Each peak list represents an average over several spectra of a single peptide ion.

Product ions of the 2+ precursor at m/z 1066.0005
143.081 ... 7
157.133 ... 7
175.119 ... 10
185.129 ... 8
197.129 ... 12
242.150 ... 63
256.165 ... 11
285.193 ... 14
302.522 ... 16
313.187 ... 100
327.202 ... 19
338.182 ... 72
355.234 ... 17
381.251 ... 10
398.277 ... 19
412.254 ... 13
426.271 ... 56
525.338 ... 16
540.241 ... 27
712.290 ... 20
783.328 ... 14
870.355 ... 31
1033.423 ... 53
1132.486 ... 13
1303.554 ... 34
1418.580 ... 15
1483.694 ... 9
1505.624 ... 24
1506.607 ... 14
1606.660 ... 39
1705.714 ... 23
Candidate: AAVAIVTSDGNVYSAGDSDYR
Confidence: 0.99
Mods: none; Chemical formula: C90H139N25O35; Calculated mass: 2129.9865 Da; Matched intensity: 89%; Order not fixed by the main ion series: G10-N11, G16-D17, S18-D19
Fragment assignments: b4+ at 313.187 | y2+ at 338.182 | b3+ at 242.150 | b5+ at 426.271 | y9+ at 1033.423 | y15+ at 1606.660 | y12+ at 1303.554 | y8+ at 870.355 | y4+ at 540.241 | y14+ at 1505.624 | y16+ at 1705.714 | y6+ at 712.290 | a5+ at 398.277 | int AVAI at 355.234 | b6+ at 525.338 | y13+ at 1418.580 | a4+ at 285.193 | y14+ isotope at 1506.607 | y7+ at 783.328 | y10+ at 1132.486 | y1+ at 175.119 | int AI at 185.129 | int AI-CO at 157.133 | b2+ at 143.081

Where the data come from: The sample comes from Escherichia coli. Fragmentation used: HCD.